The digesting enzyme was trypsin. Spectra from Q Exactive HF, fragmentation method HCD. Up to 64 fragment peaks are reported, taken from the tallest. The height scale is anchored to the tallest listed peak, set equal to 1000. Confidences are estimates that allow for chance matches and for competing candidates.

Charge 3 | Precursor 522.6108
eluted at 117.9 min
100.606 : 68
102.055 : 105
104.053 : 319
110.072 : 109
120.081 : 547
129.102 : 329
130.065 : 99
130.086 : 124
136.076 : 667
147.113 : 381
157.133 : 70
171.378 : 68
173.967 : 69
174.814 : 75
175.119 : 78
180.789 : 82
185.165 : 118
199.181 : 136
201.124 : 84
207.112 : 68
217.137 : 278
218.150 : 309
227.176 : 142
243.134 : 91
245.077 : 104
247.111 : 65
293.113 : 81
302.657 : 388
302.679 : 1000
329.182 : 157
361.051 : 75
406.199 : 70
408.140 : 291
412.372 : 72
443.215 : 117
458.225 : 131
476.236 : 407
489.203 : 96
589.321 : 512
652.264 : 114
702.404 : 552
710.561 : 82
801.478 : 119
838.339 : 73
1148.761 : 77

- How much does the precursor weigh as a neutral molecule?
  Taking the proton mass 1.00728 off the m/z and then multiplying by 3 gives 1564.811 Da.

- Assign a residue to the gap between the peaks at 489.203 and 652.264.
  The gap comes to 163.061. The residue that fits is tyrosine (Y), residue mass 163.063.

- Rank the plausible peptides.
  MLDEYLVLLEEAK
Match probability: 99%

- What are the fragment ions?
  147.113: y1; 218.150: y2; 476.236: y4; 589.321: y5; 702.404: y6; 801.478: y7; 489.203: b4; 652.264: b5; 129.102: y1-H2O; 130.086: y1-NH3; 201.124: y2-NH3; 329.182: y3-H2O; 458.225: y4-H2O; 217.137: a2; 199.181: int LL-CO; 227.176: int LL; 243.134: int LE; 245.077: int DE; 293.113: int EY; 406.199: int EYL; 408.140: int DEY; 443.215: int LEEA; 102.055: immonium E; 104.053: immonium M; 136.076: immonium Y

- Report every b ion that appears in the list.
  b4 and b5.